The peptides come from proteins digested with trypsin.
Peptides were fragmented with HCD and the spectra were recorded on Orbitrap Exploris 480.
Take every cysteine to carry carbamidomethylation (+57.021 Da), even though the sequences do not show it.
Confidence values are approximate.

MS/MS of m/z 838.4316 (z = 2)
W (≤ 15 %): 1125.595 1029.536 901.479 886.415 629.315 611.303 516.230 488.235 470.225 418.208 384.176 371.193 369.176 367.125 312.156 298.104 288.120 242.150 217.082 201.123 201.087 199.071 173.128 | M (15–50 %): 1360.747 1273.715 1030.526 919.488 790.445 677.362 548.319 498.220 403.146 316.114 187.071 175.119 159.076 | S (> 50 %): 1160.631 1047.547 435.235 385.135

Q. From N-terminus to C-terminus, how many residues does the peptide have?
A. 14 residues long.

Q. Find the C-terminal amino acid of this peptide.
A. R = arginine.

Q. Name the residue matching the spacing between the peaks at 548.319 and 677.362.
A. Observed difference: 129.043. Matching residue: glutamate (E). Residue mass: 129.043.

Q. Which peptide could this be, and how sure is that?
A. DAESILQELELPYR
Chance of being right: 99%
Lower-ranked matches: nothing close

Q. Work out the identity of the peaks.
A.
ion	m/z
y1 +R	175.119
y3 +PY	435.235
y4 +L	548.319
y5 +E	677.362
y6 +L	790.445
y7 +E	919.488
y8 +Q	1047.547
y9 +L	1160.631
y10 +I	1273.715
y11 +S	1360.747
b2 +DA	187.071
b3 +E	316.114
b4 +S	403.146
b5 +I	516.230
b6 +L	629.315
b8 +QE	886.415
y3-17	418.208
y7-18	901.479
y8-18	1029.536
y8-17	1030.526
b3-18	298.104
b4-18	385.135
b5-18	498.220
b6-18	611.303
a2	159.076
a3	288.120
a5	488.235
internal SI-28	173.128
internal ES-18	199.071
internal AE	201.087
internal SI	201.123
internal ES	217.082
internal LQ	242.150
internal LQE	371.193